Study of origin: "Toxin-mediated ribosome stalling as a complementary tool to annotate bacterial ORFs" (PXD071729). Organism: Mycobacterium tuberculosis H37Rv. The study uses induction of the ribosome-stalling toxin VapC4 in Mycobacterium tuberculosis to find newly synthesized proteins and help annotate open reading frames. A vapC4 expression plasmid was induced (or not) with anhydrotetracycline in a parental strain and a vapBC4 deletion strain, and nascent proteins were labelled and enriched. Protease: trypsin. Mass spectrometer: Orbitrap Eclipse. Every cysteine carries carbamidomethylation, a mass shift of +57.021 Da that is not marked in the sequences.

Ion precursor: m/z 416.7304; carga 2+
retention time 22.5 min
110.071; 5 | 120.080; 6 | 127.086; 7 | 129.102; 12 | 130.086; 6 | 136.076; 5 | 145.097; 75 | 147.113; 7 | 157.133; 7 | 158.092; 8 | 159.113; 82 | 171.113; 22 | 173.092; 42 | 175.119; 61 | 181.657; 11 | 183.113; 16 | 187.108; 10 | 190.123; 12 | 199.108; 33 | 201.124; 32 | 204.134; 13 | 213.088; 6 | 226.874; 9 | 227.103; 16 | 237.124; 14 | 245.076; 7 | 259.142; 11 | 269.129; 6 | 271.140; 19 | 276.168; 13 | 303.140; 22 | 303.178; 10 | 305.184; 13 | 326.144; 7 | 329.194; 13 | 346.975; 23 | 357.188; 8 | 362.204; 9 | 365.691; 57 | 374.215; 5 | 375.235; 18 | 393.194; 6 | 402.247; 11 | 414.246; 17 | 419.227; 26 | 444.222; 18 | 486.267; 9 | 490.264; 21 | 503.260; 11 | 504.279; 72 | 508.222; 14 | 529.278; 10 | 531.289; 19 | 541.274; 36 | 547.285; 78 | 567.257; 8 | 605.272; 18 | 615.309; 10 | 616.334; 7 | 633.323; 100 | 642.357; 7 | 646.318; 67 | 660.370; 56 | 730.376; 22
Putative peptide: TALGAGGTGK
P(correct): 99%
Close rivals: nothing close
Modifications: none; Precursor error: +1.5 ppm; Bonds covered: 8 of 9; Taxon: Mycobacterium tuberculosis; Neutral mass: 831.446 Da; Stretches of unproven order: T1-A2
Explained peaks:
110.071; 5 [none] | 120.080; 6 [none] | 127.086; 7 [none] | 129.102; 12 [y1-H2O+] | 130.086; 6 [y1-NH3+] | 136.076; 5 [none] | 145.097; 75 [a2+] | 147.113; 7 [y1+] | 157.133; 7 [none] | 158.092; 8 [none] | 159.113; 82 [none] | 171.113; 22 [none] | 173.092; 42 [b2+] | 175.119; 61 [none] | 181.657; 11 [none] | 183.113; 16 [none] | 187.108; 10 [y2-NH3+] | 190.123; 12 [none] | 199.108; 33 [none] | 201.124; 32 [none] | 204.134; 13 [y2+] | 213.088; 6 [none] | 226.874; 9 [none] | 227.103; 16 [none] | 237.124; 14 [y6-NH3++] | 245.076; 7 [none] | 259.142; 11 [none] | 269.129; 6 [none] | 271.140; 19 [none] | 276.168; 13 [none] | 303.140; 22 [none] | 303.178; 10 [none] | 305.184; 13 [y3+] | 326.144; 7 [none] | 329.194; 13 [none] | 346.975; 23 [none] | 357.188; 8 [none] | 362.204; 9 [y4+] | 365.691; 57 [none] | 374.215; 5 [none] | 375.235; 18 [none] | 393.194; 6 [none] | 402.247; 11 [none] | 414.246; 17 [none] | 419.227; 26 [y5+] | 444.222; 18 [none] | 486.267; 9 [none] | 490.264; 21 [y6+] | 503.260; 11 [none] | 504.279; 72 [none] | 508.222; 14 [none] | 529.278; 10 [y7-H2O+] | 531.289; 19 [none] | 541.274; 36 [none] | 547.285; 78 [y7+] | 567.257; 8 [none] | 605.272; 18 [none] | 615.309; 10 [none] | 616.334; 7 [none] | 633.323; 100 [none] | 642.357; 7 [y8-H2O+] | 646.318; 67 [none] | 660.370; 56 [y8+] | 730.376; 22 [none]